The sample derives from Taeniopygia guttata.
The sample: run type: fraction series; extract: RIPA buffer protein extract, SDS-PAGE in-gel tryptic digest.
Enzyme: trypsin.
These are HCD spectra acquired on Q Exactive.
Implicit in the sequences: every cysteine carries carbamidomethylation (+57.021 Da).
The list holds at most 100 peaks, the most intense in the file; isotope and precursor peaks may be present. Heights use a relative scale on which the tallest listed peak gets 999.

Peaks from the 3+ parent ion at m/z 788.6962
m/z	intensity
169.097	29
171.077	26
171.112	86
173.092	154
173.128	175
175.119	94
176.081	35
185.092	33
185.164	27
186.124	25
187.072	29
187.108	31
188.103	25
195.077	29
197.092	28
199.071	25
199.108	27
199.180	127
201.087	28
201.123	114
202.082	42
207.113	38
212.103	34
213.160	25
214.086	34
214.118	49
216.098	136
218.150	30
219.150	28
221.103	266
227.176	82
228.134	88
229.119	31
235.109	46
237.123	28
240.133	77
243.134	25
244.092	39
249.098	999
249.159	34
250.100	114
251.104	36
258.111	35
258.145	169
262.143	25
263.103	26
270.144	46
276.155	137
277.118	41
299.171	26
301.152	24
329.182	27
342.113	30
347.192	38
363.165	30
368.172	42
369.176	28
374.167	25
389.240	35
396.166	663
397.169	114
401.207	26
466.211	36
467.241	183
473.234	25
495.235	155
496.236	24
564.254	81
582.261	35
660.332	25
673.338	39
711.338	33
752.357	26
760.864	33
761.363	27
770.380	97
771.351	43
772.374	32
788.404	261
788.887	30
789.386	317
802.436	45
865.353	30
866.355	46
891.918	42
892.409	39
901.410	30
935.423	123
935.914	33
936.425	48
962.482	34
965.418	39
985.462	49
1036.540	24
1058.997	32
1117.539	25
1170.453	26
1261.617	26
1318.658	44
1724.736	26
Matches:
1) (pyro)-QHFVSFDSDGSGTVDRQELEK (99%)
Elemental formula: C101H150N28O38
Monoisotopic mass: 2363.0666 Da
Intensity explained: 54%
Backbone bonds with an ion: 10 of 20
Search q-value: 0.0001
Residues the ladder does not order: Q1-H2, F6-D7, S8-D9, S11-D15, R16-E18, E20-K21
Labelled peaks: 169.097 [internal VS-18], 173.128 [internal TV-28], 187.108 [internal VS], 201.123 [internal TV], 202.082 [internal GSG], 207.113 [internal SF-28], 221.103 [a2], 235.109 [internal SF], 243.134 [internal EL], 249.098 [b2], 250.100 [b2 isotope], 251.104 [b2 2nd isotope], 258.145 [y2-18], 263.103 [internal FD], 276.155 [y2], 368.172 [a3], 389.240 [y3], 396.166 [b3], 397.169 [b3 isotope], 467.241 [a4], 495.235 [b4], 496.236 [b4 isotope], 564.254 [b5-18], 582.261 [b5], 752.357 [y14-17(2+)], 760.864 [y14(2+)], 761.363 [y14(2+) isotope], 802.436 [y6], 891.918 [y16(2+)], 935.423 [y17(2+)], 1261.617 [y11], 1318.658 [y12]